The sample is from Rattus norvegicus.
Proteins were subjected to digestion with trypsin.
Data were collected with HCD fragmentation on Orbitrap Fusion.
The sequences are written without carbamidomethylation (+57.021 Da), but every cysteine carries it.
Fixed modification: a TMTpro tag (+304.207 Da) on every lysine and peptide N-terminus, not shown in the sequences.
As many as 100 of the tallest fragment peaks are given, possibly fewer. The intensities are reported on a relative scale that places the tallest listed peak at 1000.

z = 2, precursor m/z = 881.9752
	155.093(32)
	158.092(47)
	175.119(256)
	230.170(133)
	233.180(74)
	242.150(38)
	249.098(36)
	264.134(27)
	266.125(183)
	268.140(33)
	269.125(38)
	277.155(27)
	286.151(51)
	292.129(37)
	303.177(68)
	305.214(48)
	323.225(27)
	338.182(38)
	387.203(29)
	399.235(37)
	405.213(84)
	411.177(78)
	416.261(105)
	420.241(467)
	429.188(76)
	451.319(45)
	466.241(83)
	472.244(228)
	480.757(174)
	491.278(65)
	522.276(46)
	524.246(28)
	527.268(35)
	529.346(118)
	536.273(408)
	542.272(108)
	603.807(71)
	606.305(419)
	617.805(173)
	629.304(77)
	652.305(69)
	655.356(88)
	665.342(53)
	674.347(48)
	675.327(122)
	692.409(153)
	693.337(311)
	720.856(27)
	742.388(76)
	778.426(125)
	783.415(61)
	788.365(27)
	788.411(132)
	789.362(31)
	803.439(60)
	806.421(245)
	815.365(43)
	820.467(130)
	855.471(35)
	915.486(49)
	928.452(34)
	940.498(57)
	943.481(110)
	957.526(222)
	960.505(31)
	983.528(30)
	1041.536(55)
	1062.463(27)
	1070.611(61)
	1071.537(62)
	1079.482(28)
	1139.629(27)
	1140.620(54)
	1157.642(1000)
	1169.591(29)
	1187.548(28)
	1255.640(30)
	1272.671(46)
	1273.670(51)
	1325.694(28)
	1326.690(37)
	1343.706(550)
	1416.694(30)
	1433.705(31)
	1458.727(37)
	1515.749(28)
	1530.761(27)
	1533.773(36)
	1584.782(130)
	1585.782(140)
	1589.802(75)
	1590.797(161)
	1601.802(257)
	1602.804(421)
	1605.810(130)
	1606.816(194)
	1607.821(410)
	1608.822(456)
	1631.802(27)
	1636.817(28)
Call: DADSIHQYLLQR, secure, 99%
PTMs: only the fixed ones; Calculated mass: 1761.9334 Da; Mass error: +1.4 ppm
Peak labels: y1-NH3 158.092, y1 175.119, internal LQ 242.150, internal QY-CO 264.134, internal HQ 266.125, internal YL 277.155, y2-NH3 286.151, internal QY 292.129, y2 303.177, whole tag 305.214, internal SIH 338.182, y3-NH3 399.235, internal QYL 405.213, y3 416.261, b1 420.241, internal HQY 429.188, internal SIHQ 466.241, b6++ 472.244, b2 491.278, b7-H2O++ 527.268, y4 529.346, b7++ 536.273, internal IHQY 542.272, b3 606.305, b8++ 617.805, b9-H2O++ 665.342, b9++ 674.347, b4-H2O 675.327, y5 692.409, b4 693.337, a5 778.426, b5-H2O 788.411, y6-NH3 803.439, b5 806.421, y6 820.467, a6 915.486, y7-NH3 940.498, b6 943.481, y7 957.526, y8 1070.611, b7 1071.537, y9-H2O 1139.629, y9-NH3 1140.620, y9 1157.642, y10-NH3 1255.640, y10 1272.671, y10 iso1 1273.670, y11-H2O 1325.694, y11-NH3 1326.690, y11 1343.706